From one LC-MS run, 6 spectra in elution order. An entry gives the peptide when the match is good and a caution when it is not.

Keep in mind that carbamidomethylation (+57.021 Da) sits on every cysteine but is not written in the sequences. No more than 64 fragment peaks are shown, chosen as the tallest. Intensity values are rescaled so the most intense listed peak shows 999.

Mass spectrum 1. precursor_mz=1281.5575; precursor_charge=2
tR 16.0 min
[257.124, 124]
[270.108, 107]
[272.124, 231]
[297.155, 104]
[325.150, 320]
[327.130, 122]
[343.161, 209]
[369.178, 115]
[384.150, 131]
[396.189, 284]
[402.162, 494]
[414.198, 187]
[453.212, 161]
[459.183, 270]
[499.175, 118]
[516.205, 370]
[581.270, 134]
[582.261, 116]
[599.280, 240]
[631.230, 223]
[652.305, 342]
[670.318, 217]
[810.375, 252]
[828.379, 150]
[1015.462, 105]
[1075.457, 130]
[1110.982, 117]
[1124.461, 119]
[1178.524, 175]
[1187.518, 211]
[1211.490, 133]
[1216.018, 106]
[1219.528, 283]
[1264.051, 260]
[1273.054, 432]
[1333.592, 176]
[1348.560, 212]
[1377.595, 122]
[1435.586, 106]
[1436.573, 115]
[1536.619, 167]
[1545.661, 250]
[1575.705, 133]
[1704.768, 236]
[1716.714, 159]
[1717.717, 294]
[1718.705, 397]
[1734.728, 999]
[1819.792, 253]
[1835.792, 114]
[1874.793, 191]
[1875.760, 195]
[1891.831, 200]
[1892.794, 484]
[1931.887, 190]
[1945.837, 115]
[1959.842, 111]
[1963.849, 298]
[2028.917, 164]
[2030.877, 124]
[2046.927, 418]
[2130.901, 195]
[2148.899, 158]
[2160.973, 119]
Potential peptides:
1. EAAAAGQAGTPTTSHSHQDIN(deam)GGPDGN 0.90
2. EAAAAGQAGTPTTSHSHQ(deam)DINGGPDGN 0.05
Chemical formula: C102H156N34O44 | Bonds covered: 17 of 26 | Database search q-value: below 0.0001 | Protein: Septin-type G domain-containing protein (SMACR_06002, A0A8S8ZEW2) | Neutral mass: 2561.100 Da
What each peak is under the best match:
1734.73  y17
402.16  y4
1892.79  y19
1273.05  parent-NH3^2
2046.93  b21
516.21  y6
652.31  b8-H2O
325.15  b4-H2O
1963.85  y20
1717.72  y17-NH3
396.19  b5-H2O
459.18  y5
810.38  b10-H2O
599.28  b7
272.12  b3
631.23  y7
670.32  b8
1348.56  y13
343.16  b4
1875.76  y19-NH3
2130.90  y22-H2O
1874.79  y19-H2O
1931.89  b20
414.20  b5
1333.59  b15-H2O
1178.52  b25-NH3^2
1536.62  y15
2028.92  b21-H2O
453.21  b6-H2O
1716.71  y17-H2O
2148.90  y22
828.38  b10
581.27  b7-H2O
1211.49  y12
1575.71  b17
384.15  y4-H2O
257.12  int AGQ
327.13  int N(deam)GGP
2160.97  b23
1124.46  y11
499.18  y6-NH3
582.26  b7-NH3
1945.84  y20-H2O
1835.79  y18
270.11  int GPD
1435.59  y14
1015.46  b21-NH3^2

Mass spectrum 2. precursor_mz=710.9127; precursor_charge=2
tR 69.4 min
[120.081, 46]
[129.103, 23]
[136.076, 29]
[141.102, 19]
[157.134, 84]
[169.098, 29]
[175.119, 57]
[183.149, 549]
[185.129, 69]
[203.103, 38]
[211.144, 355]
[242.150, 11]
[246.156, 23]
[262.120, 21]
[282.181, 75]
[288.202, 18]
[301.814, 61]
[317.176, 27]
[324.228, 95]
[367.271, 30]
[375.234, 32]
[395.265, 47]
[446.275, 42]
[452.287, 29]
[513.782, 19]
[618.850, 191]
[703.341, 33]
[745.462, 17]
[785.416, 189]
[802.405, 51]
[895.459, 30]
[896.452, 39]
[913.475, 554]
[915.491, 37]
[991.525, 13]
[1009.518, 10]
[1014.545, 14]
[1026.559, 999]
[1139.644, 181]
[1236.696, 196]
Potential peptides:
1. IAPILQN(-nh3)ELASLR 0.70
Neutral mass: 1419.811 Da
What each peak is:
1026.56  y9
913.48  y8
183.15  int PI-CO
211.14  int PI
1236.70  y11
618.85  y11^2
785.42  y7
1139.64  y10
324.23  int PIL
157.13  a2
282.18  b3
185.13  b2
175.12  y1
395.27  b4
446.28  y4
896.45  y8-NH3
375.23  y3
895.46  y8-H2O
367.27  a4
169.10  int AP
452.29  int PILQ
141.10  int AP-CO
513.78  y9^2
288.20  y2
242.15  int LQ

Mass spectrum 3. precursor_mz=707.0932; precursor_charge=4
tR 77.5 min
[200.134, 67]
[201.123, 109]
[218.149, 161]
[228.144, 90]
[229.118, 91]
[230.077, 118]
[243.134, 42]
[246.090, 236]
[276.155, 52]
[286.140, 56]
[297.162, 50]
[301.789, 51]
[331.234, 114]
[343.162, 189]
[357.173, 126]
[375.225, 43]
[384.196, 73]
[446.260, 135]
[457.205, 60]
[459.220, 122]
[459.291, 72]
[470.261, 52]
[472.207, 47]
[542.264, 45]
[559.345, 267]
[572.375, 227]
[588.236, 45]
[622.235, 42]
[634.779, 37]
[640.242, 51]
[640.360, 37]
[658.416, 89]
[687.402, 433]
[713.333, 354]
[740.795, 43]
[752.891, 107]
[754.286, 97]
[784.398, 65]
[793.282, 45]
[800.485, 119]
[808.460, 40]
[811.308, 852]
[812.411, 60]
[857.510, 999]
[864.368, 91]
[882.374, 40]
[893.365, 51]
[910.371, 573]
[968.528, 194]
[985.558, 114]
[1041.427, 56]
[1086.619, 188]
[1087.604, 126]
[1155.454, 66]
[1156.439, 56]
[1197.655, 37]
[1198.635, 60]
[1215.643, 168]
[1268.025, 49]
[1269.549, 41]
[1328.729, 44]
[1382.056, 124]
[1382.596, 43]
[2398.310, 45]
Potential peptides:
1. RAS(ph)SSANGVMNINDLETQGIDLQIAK 0.60
2. RASS(ph)SANGVMNINDLETQGIDLQIAK 0.30
3. RASSS(ph)ANGVMNINDLETQGIDLQIAK 0.10
Protein: Uncharacterized protein (SMACR_00711, A0A8S8ZSX0) | Neutral mass: 2824.344 Da
What each peak is under the best match:
857.51  y8
811.31  b8
910.37  b9
687.40  y6
713.33  b8-H3PO4
246.09  int MN
572.38  y5
968.53  y9-NH3
343.16  int IND
1086.62  y10
1215.64  y11
218.15  y2
357.17  b8-H3PO4^2
800.49  y7
230.08  int ND
985.56  y9
331.23  y3
201.12  y2-NH3
754.29  b7
229.12  int DL
228.14  b2
384.20  b4-H3PO4
459.29  y4
1155.45  b11
1198.64  y11-NH3
457.21  int NIND
812.41  b9-H3PO4
1041.43  b10
286.14  int GID
470.26  int IDLQ
893.37  b9-NH3
640.24  b6
297.16  b3-H3PO4
542.26  b6-H3PO4
1328.73  y12
1382.60  b13
740.80  b14-NH3^2
243.13  int LE
622.24  b6-H2O
882.37  a9
1197.66  y11-H2O
634.78  b12^2

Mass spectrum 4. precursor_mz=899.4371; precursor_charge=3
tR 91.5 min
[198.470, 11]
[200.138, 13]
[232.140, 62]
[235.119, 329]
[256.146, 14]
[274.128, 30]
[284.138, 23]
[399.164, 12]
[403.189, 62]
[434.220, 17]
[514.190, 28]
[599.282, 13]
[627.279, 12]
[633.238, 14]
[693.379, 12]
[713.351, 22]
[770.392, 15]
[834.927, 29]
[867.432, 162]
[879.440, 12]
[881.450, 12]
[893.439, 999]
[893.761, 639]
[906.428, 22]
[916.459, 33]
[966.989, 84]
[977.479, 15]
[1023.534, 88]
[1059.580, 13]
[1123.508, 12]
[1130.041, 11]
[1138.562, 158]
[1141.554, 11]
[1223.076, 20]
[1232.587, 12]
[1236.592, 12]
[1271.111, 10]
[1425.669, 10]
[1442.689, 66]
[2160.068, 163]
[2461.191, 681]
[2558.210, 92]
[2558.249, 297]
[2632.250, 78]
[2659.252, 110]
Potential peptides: none found
Neutral mass: 2695.289 Da

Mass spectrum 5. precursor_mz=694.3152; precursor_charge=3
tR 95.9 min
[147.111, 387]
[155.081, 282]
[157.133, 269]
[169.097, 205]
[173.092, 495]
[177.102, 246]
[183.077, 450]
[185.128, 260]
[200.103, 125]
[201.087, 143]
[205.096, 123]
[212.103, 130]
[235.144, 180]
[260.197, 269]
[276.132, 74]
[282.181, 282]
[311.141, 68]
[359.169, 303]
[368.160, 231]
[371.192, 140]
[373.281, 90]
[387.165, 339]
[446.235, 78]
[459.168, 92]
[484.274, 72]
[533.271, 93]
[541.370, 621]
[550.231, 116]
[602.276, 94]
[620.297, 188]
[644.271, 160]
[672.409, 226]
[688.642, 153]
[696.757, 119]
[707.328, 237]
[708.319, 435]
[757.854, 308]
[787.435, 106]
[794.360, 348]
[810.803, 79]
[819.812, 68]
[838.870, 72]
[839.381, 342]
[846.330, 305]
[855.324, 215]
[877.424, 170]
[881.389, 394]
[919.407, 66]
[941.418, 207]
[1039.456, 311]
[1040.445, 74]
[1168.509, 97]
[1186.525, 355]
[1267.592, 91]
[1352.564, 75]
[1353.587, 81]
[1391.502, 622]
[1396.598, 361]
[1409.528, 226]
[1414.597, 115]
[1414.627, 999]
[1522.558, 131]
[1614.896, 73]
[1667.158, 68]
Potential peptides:
1. EAGFYVPDTFEDMPALLK with a potassium ion in place of a proton (+37.956 Da) (unlocalised) 0.90
Protein: ATP citrate synthase (acl1, A0A8S8ZNB4) | Neutral mass: 2079.924 Da
What each peak is:
1414.63  y12
1391.50  b12-H2O
541.37  y5
173.09  a2
183.08  b2-H2O
147.11  y1
387.17  b4-H2O
282.18  int PAL
260.20  y2
157.13  int AL-CO
185.13  int AL
177.10  int GF-CO
368.16  int GFY
672.41  y6
1409.53  b12
169.10  int PA
688.64  parent-NH3^3
201.09  b2
1522.56  b13-H2O
205.10  int GF
550.23  b5-H2O
787.44  y7
373.28  y3
276.13  int AGF

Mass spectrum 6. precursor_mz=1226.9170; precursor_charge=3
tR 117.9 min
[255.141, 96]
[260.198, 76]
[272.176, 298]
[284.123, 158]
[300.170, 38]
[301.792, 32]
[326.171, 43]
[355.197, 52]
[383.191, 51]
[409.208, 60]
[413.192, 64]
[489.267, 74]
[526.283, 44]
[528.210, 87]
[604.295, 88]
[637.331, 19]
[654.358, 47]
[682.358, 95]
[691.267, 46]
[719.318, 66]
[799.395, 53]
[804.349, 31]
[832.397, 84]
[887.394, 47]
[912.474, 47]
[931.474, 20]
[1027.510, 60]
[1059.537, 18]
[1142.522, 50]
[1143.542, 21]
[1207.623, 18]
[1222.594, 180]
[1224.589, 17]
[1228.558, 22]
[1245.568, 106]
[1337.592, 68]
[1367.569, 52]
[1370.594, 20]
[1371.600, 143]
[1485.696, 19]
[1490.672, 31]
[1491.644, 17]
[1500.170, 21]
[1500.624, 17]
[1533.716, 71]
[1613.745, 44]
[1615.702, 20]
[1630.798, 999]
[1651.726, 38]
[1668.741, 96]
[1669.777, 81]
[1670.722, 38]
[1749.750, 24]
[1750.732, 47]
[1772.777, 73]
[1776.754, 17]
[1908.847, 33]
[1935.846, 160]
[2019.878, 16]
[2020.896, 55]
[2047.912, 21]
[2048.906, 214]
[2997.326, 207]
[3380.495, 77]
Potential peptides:
1. WIGPEVPSEVLPWEDYIPPVDYQVIDDNDIK plus a potassium ion in place of a proton (+37.956 Da), site not determined 0.90
Protein: Catalase-peroxidase (katG, A0A8S8ZXI8) | Neutral mass: 3677.729 Da
What each peak is:
1630.80  y14
272.18  a2
2048.91  b17
2997.33  y25
1222.59  y10
1935.85  b16
284.12  int GPE
1245.57  b11
682.36  b6
604.30  y5
528.21  int PWED
832.40  y7
260.20  y2
489.27  y4
1772.78  b15
1533.72  y13
719.32  y6
409.21  int PPVD
383.19  int GPEV
654.36  a6
691.27  int PWEDY
1613.75  y14-NH3
326.17  int PEV
300.17  b2
1490.67  y25-NH3^2
931.47  y8
1059.54  y9

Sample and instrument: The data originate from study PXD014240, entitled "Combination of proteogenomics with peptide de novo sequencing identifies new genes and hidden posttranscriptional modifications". This sample is of Sordaria macrospora origin. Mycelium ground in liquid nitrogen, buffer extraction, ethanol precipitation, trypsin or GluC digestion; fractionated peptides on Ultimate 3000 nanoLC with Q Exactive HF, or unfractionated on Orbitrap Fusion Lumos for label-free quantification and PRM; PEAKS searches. Recorded for this sample: strain: R19027 (wild type); genotype: wild type; genome: PRJNA391581; material: mycelium; time: 7 days; medium: BMM liquid medium; method: trypsin digestion, pH 8. Cleavage enzyme: trypsin.